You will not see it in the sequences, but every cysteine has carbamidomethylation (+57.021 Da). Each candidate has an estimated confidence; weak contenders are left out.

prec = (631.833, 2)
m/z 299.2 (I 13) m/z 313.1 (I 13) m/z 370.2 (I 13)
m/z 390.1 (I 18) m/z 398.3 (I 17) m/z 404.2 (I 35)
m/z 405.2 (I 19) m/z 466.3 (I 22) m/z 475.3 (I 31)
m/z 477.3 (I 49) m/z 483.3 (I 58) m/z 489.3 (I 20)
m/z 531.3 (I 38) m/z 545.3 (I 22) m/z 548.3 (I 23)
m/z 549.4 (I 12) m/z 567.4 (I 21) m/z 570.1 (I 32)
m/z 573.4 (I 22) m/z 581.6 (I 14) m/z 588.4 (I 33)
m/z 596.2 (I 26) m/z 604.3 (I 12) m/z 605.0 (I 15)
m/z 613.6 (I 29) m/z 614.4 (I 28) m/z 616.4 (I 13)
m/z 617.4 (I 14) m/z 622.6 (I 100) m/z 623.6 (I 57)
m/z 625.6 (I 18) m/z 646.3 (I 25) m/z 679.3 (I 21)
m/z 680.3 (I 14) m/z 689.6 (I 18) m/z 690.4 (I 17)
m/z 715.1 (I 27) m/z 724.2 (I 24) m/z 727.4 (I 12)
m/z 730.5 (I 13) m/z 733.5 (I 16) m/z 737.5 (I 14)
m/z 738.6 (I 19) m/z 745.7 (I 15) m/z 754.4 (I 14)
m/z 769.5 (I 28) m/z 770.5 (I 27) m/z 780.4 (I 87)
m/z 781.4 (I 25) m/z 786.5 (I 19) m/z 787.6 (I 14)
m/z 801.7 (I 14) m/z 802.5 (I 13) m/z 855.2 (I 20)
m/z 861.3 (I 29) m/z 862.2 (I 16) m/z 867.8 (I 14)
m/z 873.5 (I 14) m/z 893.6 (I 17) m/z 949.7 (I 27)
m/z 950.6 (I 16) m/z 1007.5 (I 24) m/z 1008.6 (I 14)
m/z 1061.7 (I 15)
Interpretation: AAINITMASTNR, 99%
Mods: none | Elemental formula: C51H91N17O18S | Theoretical neutral mass: 1261.6449 Da | Backbone bonds with an ion: 7 of 11 | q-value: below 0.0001 | Precursor neutral mass: 1261.651 Da
Assignments:
370.2,b4
390.1,y3
466.3,b5-NH3
477.3,y4
483.3,b5
531.3,y5-NH3
548.3,y5
622.6,parent-H2O 2+
679.3,y6
780.4,y7
781.4,y7 M+1
786.5,b8
873.5,b9
1007.5,y9
1008.6,y9 M+1

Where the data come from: The sample material stems from Cutibacterium granulosum DSM 20700. Proteolysis was carried out with trypsin. Setup: Orbitrap Fusion Lumos, CID. Fragment masses are of low resolution, good to about 0.5 m/z.